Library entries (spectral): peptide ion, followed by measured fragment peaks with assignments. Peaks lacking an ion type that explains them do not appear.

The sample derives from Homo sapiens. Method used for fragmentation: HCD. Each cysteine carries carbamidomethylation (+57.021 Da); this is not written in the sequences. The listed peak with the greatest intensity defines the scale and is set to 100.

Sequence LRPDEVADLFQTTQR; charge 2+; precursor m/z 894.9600
120.081: 3 "immonium F" / 175.118: 27 "y1" /
213.086: 6 "int(PD)" / 253.165: 90 "b2-NH3" /
270.192: 52 "b2" / 286.149: 8 "y2-NH3" /
342.129: 13 "int(PDE)" / 387.198: 6 "y3-NH3" /
404.224: 3 "y3" / 441.194: 6 "int(PDEV)" /
482.271: 100 "b4" / 488.245: 3 "y4-NH3" /
505.275: 11 "y4" / 583.322: 5 "a5" /
594.293: 3 "b5-NH3" / 611.314: 22 "b5" /
633.329: 10 "y5" / 693.353: 8 "b12^2+" /
710.384: 7 "b6" / 760.371: 18 "y13^2+" /
780.392: 12 "y6" / 781.414: 9 "b7" /
829.909: 11 "y14-NH3^2+" / 838.421: 6 "y14^2+" /
878.443: 3 "b8-H2O" / 885.963: 30 "parent-H2O^2+" /
1008.504: 14 "y8" / 1009.523: 16 "b9" /
1079.547: 22 "y9" / 1156.594: 12 "b10" /
1178.604: 25 "y10" / 1284.648: 13 "b11" /
1289.650: 5 "y11-H2O" / 1307.653: 75 "y11" /
1385.703: 3 "b12" / 1422.690: 3 "y12" /
1519.734: 95 "y13"
Reliability: probable

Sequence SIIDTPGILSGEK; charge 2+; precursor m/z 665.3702
129.102: 5 "y1-H2O" / 130.087: 3 "y1-NH3" /
147.113: 5 "y1" / 155.082: 4 "int(PG)" /
173.129: 100 "a2" / 183.113: 2 "b2-H2O" /
201.124: 48 "b2" / 217.082: 6 "int(DT)" /
227.176: 1 "int(II)" / 229.119: 15 "int(ID)" /
258.146: 2 "y2-H2O" / 268.166: 8 "int(PGI)" /
312.156: 2 "int(IDT-H2O)" / 314.208: 5 "b3" /
330.167: 6 "int(IDT)" / 333.178: 7 "y3" /
371.158: 3 "int(DTPG)" / 381.250: 5 "int(PGIL)" /
400.730: 11 "y8^2+" / 402.202: 2 "y4-H2O" /
420.210: 22 "y4" / 429.235: 2 "b4" /
442.248: 4 "y9-H2O^2+" / 451.253: 3 "y9^2+" /
468.283: 4 "int(PGILS)" / 499.763: 2 "y10-H2O^2+" /
530.284: 2 "b5" / 533.294: 17 "y5" /
646.379: 3 "y6" / 703.401: 13 "y7" /
782.445: 4 "y8-H2O" / 800.454: 71 "y8" /
883.493: 3 "y9-H2O" / 901.502: 19 "y9" /
998.519: 7 "y10-H2O" / 1016.529: 26 "y10" /
1111.604: 3 "y11-H2O" / 1129.613: 19 "y11"
Reliability: confident

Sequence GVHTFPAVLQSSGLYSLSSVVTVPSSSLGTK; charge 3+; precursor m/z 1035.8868
242.149: 6 "int(LQ)" / 268.165: 4 "int(PAV)" /
294.154: 2 "b3" / 305.181: 5 "y3" /
345.174: 2 "int(SSGL)" / 346.174: 2 "int(TFP)" /
395.203: 3 "b4" / 418.264: 3 "y4" /
505.299: 3 "y5" / 509.307: 2 "int(PAVLQ)" /
524.261: 5 "b5-H2O" / 542.271: 6 "b5" /
592.330: 3 "y6" / 632.324: 5 "b13-H2O^2+" /
641.333: 3 "b13^2+" / 679.358: 3 "y7" /
697.874: 5 "b14^2+" / 710.362: 4 "b7" /
758.404: 6 "y8-H2O" / 759.393: 2 "y8-NH3" /
776.412: 100 "y8" / 779.406: 4 "b15^2+" /
779.903: 4 "b15^2+ iso1" / 791.413: 2 "b8-H2O" /
809.429: 11 "b8" / 813.915: 6 "b16-H2O^2+" /
822.922: 3 "b16^2+" / 823.423: 5 "b16^2+ iso1" /
870.458: 6 "b17-H2O^2+" / 875.480: 24 "y9" /
879.460: 4 "b17^2+" / 914.468: 2 "b18-NH3^2+" /
922.508: 7 "b9" / 922.978: 3 "b18^2+" /
957.494: 2 "b19-H2O^2+" / 966.492: 2 "b19^2+" /
976.529: 39 "y10" / 1007.017: 3 "b20-H2O^2+" /
1050.568: 7 "b10" / 1057.586: 3 "y11-H2O" /
1075.597: 54 "y11" / 1137.595: 3 "b11" /
1174.664: 11 "y12" / 1206.632: 2 "b12-H2O" /
1261.697: 11 "y13" / 1281.656: 4 "b13" /
1348.729: 16 "y14" / 1394.740: 9 "b14" /
1461.818: 2 "y15" / 1548.838: 3 "y16" /
1557.794: 5 "b15"
Reliability: confident

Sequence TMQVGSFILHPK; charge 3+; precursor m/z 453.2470
101.071: 27 "immonium Q" / 104.053: 13 "immonium M" /
110.071: 25 "immonium H" / 120.080: 82 "immonium F" /
129.102: 45 "y1-H2O" / 130.086: 12 "y1-NH3" /
147.112: 22 "y1" / 157.097: 100 "int(VG)" /
200.138: 20 "int(QV-CO)" / 205.099: 51 "a2" /
226.154: 13 "y2-H2O" / 228.133: 6 "int(QV)" /
233.095: 13 "b2" / 244.164: 59 "y2" /
251.149: 17 "int(LH)" / 260.105: 11 "int(MQ)" /
361.152: 6 "b3" / 363.211: 6 "y3-H2O" /
364.234: 14 "int(ILH)" / 381.223: 14 "y3" /
494.306: 36 "y4" / 554.316: 15 "y10-H2O^2+" /
607.391: 25 "y5" / 754.458: 10 "y6" /
898.512: 17 "y8"
Reliability: confident

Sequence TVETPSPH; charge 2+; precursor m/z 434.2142
70.066: 13 "immonium P" / 72.081: 12 "immonium V" /
74.061: 13 "a1" / 84.045: 5 "immonium E-H2O" /
102.055: 3 "immonium E" / 110.071: 13 "immonium H" /
156.076: 9 "y1" / 157.097: 1 "int(PS-CO)" /
167.081: 1 "int(PS-H2O)" / 173.128: 100 "a2" /
185.092: 3 "int(PS)" / 201.123: 25 "b2" /
213.086: 2 "int(ET-H2O)" / 219.111: 3 "y4^2+" /
229.118: 2 "int(VE)" / 231.098: 2 "int(ET)" /
235.119: 9 "y2-H2O" / 253.129: 36 "y2" /
322.151: 1 "y3-H2O" / 330.166: 2 "b3" /
340.161: 3 "y3" / 419.203: 3 "y4-H2O" /
437.214: 16 "y4" / 538.262: 7 "y5" /
649.293: 10 "y6-H2O" / 667.304: 8 "y6"
Reliability: confident